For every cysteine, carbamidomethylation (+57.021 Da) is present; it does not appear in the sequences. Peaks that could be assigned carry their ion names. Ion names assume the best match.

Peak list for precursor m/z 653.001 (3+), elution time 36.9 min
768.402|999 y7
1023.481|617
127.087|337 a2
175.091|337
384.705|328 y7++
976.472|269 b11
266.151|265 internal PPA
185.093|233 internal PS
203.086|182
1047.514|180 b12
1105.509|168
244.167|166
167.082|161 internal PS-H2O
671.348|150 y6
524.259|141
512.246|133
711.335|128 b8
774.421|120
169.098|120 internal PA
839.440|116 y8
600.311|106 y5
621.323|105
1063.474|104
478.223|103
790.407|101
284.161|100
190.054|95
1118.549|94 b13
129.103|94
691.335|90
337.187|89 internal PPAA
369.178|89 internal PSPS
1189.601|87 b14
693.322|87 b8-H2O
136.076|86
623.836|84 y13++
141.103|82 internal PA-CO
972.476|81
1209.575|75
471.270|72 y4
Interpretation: GPSPSSPTPPAAAAPAEQAPR
Probability: 90%
Elemental formula: C84H133N25O29
Calculated mass: 1955.9701 Da
Share of listed intensity explained: 58%
Protein's organism: Homo sapiens
Observed mass: 1955.981 Da
Stretches of unproven order: G1-T8, P9-A11, Q18-R21

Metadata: Species: Homo sapiens. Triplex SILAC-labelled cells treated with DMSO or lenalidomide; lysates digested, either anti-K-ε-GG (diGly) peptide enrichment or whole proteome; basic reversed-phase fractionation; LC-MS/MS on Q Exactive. Digestion of the proteins employed trypsin. Fragmentation method: HCD.